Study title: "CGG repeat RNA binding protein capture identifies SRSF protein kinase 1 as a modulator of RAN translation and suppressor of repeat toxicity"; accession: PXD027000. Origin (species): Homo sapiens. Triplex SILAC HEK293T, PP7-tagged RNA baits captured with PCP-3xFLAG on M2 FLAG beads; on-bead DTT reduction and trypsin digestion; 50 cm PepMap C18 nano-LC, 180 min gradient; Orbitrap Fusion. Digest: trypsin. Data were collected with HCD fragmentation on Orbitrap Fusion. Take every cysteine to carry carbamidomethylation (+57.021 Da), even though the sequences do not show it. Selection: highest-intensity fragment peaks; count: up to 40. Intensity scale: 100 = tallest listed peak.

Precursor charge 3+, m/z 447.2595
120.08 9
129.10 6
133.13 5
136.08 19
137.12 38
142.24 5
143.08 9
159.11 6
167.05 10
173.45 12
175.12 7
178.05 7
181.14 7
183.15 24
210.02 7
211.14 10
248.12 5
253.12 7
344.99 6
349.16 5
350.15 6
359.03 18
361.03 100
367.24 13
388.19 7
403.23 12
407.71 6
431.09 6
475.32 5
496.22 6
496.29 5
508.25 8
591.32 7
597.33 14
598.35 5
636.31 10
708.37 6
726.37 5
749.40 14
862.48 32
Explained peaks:
m/z 508.25: y4
m/z 636.31: y5 +Q
m/z 749.40: y6 +L
m/z 862.48: y7 +L
Candidates:
1. MK[+8.0142]PILLQGHER[+10.0083] (60%)
Neutral mass: 1338.757 Da